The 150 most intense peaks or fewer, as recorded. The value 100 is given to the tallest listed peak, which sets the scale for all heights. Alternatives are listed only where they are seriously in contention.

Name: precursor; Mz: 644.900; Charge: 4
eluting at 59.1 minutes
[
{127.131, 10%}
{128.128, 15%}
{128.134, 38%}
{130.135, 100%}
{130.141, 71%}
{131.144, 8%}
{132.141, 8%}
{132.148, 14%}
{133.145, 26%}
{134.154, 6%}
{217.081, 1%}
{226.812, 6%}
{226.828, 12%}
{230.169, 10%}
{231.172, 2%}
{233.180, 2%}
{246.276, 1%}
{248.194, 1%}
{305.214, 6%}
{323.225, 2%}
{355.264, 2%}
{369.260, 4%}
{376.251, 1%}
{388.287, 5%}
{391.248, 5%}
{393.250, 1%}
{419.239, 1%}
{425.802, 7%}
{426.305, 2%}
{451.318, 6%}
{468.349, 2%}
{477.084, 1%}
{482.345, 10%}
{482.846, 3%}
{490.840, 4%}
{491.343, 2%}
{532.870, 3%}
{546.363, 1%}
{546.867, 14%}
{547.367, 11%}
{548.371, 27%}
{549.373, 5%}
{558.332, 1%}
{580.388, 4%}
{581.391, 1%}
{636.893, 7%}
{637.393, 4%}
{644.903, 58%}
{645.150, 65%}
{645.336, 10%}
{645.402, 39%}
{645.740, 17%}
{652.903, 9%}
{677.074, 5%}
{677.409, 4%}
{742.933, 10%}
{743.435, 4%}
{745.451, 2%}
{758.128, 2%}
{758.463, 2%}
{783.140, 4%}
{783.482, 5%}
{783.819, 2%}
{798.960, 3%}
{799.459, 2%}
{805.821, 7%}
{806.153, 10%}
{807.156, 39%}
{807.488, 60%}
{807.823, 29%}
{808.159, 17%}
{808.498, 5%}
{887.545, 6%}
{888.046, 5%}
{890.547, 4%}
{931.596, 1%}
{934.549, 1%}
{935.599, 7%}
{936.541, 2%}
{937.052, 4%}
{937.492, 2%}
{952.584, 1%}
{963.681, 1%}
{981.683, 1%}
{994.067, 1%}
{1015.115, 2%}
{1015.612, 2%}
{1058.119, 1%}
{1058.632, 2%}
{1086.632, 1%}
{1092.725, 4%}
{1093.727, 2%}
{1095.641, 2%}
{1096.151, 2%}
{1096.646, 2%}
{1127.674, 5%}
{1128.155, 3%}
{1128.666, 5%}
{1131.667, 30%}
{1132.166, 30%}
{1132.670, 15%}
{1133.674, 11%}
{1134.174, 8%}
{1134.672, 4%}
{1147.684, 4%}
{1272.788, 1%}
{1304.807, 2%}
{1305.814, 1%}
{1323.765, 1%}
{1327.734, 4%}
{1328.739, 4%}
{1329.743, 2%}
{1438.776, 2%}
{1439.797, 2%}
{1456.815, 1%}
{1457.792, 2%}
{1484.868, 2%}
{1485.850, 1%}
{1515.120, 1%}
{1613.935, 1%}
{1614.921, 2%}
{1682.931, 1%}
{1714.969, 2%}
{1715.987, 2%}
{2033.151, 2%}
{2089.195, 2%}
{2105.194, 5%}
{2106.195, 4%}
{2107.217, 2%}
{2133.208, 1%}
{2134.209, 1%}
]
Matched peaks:
| m/z | ion |
|---|---|
| 127.131 | reporter ion |
| 128.128 | reporter ion |
| 128.134 | reporter ion |
| 130.135 | reporter ion |
| 130.141 | reporter ion |
| 131.144 | reporter ion |
| 132.141 | reporter ion |
| 132.148 | reporter ion |
| 133.145 | reporter ion |
| 134.154 | reporter ion |
| 305.214 | intact tag |
| 369.260 | b1++ |
| 425.802 | b2++ |
| 426.305 | b2++ M+1 |
| 451.318 | y1+ |
| 482.345 | b3++ |
| 482.846 | b3++ M+1 |
| 490.840 | y3++ |
| 491.343 | y3++ M+1 |
| 546.363 | y4-H2O++ |
| 546.867 | b4++ |
| 547.367 | b4++ M+1 |
| 548.371 | y2+ |
| 549.373 | y2+ M+1 |
| 636.893 | y5++ |
| 637.393 | y5++ M+1 |
| 644.903 | precursor++++ |
| 645.150 | precursor++++ M+1 |
| 645.402 | precursor++++ M+2 |
| 652.903 | b6++ |
| 677.074 | b9+++ |
| 677.409 | b9+++ M+1 |
| 742.933 | y7++ |
| 743.435 | y7++ M+1 |
| 798.960 | b8++ |
| 799.459 | b8++ M+1 |
| 937.492 | internal PDYEK[TMTpro] |
| 963.681 | b3+ |
| 1015.115 | b9++ |
| 1015.612 | b9++ M+1 |
| 1092.725 | b4+ |
| 1093.727 | b4+ M+1 |
| 1272.788 | y5+ |
| 1304.807 | b6+ |
| 1305.814 | b6+ M+1 |
| 1484.868 | y7+ |
Sequence: [TMTpro]-K[TMTpro]LIEPDYEK[TMTpro]PK[TMTpro] (very high)
Calculated monoisotopic mass: 2575.5732 Da
Explained intensity: 57%
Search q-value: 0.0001
From protein: OmpR/PhoB-type domain-containing protein (Bd3743, Q6MH20)
Precursor neutral mass: 2575.571 Da

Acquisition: Sample origin: Bdellovibrio bacteriovorus HD100. Sample details: strain: HD100 and K-12 MG1655; material: cell pellet; genotype: wild type; medium: Ca/HEPES buffer. Peptides were generated by digestion with trypsin. Analysis was carried out on Orbitrap Fusion Lumos.